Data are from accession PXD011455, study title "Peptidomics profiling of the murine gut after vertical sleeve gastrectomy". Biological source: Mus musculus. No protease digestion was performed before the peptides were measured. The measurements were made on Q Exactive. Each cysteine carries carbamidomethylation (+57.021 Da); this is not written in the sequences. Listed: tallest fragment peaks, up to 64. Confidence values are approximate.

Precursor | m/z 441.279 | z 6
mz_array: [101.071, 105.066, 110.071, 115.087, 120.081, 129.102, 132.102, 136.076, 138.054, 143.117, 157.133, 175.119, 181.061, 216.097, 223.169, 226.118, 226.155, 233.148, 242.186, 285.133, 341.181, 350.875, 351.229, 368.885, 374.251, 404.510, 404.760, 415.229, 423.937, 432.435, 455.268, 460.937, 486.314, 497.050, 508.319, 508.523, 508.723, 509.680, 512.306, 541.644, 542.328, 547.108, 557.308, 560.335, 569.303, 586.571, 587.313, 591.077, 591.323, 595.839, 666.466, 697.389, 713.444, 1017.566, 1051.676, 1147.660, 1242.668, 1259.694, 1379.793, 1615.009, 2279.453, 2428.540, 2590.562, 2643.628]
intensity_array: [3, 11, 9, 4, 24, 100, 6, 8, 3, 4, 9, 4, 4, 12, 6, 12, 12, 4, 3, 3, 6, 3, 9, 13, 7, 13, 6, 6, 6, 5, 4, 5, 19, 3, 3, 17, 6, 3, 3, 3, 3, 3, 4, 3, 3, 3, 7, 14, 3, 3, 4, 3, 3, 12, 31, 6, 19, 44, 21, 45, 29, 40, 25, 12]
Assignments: immonium Q at 101.071 | immonium F at 120.081 | y1 at 175.119 | b2 at 216.097 | y9+++ at 351.229 | y3 at 374.251 | y6 at 713.444 | y9 at 1051.676 | y15 at 1615.009
Potential peptides: {"SQFPKAKLKPGAPLKPKLNPKKAR": 0.90}
Molecular formula: C123H212N36O28
Matched intensity: 19%
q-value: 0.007
Order not shown by the fragments: S1-Q2, F3-K9, P10-K15, P16-L18, N19-K21, K22-A23